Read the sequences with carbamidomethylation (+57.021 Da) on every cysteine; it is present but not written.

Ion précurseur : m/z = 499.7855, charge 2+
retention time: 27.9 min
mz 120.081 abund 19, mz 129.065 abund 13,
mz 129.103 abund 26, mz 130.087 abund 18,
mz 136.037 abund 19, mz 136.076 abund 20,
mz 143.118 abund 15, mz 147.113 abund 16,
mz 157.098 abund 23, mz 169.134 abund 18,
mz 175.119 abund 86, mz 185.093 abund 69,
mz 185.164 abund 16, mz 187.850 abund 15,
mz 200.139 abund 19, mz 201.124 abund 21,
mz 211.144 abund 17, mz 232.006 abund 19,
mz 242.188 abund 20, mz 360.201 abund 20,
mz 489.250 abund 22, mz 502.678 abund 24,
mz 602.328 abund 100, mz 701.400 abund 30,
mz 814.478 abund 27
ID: SPLVLEANR (almost certain)
Modified residues: none
Calculated mass: 997.5556 Da
Error: +0.8 ppm
Bonds covered: 6 of 8
Protein match: Ubiquitin carboxyl-terminal hydrolase BAP1 (BAP1, Q92560)
Stretches of unproven order: S1-P2, A7-N8
Fragment matches: 157.10 -> a2, 175.12 -> y1, 185.09 -> b2, 211.14 -> internal PL, 360.20 -> y3, 489.25 -> y4, 602.33 -> y5, 701.40 -> y6, 814.48 -> y7

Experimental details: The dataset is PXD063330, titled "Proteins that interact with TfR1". This one is from Homo sapiens. Recorded for this sample: material: cell lysate immunoprecipitate; genotype: stable Flag-TfR1 expression; treatment: anti-Flag pull-down (bait Flag-TfR1); extract: anti-Flag immunoprecipitation, gel-excised tryptic digest. Digestion: trypsin. The fragmentation method was HCD, and the measurements were made on Q Exactive.